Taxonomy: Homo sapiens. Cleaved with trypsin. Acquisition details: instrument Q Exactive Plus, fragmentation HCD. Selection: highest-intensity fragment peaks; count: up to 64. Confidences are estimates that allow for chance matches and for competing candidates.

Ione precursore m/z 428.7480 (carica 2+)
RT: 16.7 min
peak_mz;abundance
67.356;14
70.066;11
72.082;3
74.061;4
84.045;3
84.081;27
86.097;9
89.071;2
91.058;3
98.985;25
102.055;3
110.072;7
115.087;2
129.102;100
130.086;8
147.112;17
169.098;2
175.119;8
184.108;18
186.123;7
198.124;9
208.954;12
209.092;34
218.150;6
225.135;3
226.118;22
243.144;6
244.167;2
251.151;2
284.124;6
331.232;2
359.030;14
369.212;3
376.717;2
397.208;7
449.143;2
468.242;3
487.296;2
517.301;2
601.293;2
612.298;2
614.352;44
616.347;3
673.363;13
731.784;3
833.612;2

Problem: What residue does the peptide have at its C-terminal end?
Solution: Lysine, K.

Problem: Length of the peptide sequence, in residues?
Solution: The peptide has 8 residues.

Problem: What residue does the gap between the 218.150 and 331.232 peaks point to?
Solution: The gap comes to 113.082. The residue that fits is leucine or isoleucine (L/I), residue mass 113.084.

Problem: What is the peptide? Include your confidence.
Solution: NKPGEIAK (almost certain)

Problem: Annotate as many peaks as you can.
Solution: {"147.112": "y1", "218.150": "y2", "331.232": "y3", "517.301": "y5", "614.352": "y6", "243.144": "b2", "129.102": "y1-H2O", "130.086": "y1-NH3", "225.135": "b2-H2O", "226.118": "b2-NH3", "284.124": "int(PGE)", "397.208": "int(PGEI)", "468.242": "int(PGEIA)", "70.066": "imm(P)", "84.045": "imm(E-H2O)", "84.081": "imm(K-NH3)", "86.097": "imm(L/I)", "102.055": "imm(E)"}